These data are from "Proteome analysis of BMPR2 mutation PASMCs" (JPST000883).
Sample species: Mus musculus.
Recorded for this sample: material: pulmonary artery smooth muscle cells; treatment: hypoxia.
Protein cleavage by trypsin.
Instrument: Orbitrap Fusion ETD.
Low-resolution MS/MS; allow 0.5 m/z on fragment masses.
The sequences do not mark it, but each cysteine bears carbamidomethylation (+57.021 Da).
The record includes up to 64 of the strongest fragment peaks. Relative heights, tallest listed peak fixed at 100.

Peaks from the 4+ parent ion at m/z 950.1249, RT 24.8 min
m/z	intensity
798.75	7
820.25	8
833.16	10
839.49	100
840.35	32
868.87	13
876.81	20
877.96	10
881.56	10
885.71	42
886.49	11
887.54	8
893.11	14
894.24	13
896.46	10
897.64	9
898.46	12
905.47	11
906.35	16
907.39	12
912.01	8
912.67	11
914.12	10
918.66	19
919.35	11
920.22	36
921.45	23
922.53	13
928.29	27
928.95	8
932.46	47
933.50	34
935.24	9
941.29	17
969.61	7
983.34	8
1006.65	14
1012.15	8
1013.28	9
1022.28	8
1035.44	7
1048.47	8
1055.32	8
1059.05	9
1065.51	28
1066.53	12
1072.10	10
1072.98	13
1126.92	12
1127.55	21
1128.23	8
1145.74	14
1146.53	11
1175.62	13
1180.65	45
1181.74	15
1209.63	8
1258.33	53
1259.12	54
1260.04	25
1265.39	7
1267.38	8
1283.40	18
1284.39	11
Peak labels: 920.22 y8, 1072.10 y18++, 1209.63 y21++ +GAF, 1258.33 y22++ +P, 893.11 b7, 1283.40 b10 +CTE, 1180.65 b20++, 1265.39 b10-H2O, 1284.39 b10 iso1
First choice: CVCGQCQCTEPGAFGETCEKCPTCPDACSSKR
Match confidence: 90%
Molecular formula: C146H233N47O56S8
Precursor mass error: +2.9 ppm
Explained intensity: 18%
Bonds covered: 6 of 31
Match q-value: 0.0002
Source protein: Integrin beta-5 (Itgb5, O70309)
Position in protein: 608-639
Taxon: Mus musculus
Order not shown by the fragments: C1-Q7, C8-E10, G12-F14, G15-K20, C21-C24, P25-R32